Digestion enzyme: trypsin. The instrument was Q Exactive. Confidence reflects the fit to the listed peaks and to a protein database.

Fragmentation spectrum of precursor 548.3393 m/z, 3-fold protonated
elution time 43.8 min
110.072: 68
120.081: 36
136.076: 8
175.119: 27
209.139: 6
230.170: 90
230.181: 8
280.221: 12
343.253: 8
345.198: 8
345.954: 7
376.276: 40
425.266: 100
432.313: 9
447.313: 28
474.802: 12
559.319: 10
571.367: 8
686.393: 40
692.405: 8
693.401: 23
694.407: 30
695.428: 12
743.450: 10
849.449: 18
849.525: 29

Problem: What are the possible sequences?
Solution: (tmt)-K(tmt)FDVFTAK(tmt), fairly high

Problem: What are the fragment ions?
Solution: 120.081 -> Imm-F; 230.170 -> intact tag; 376.276 -> y1; 425.266 -> b3++; 447.313 -> y2; 474.802 -> b4++; 695.428 -> y4; 849.525 -> b3

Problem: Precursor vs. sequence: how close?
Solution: The calculated m/z is 548.3427, so the error is -6.2 ppm.

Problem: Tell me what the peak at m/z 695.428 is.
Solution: That peak, m/z 695.428, is y4: the last 4 residues (FTAK), charge 1+.

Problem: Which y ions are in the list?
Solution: y1, y2 and y4.

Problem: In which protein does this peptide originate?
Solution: Cystatin-B (cst14a.1, E7EYW5), residues 36 to 43 (shared; other genes: 1).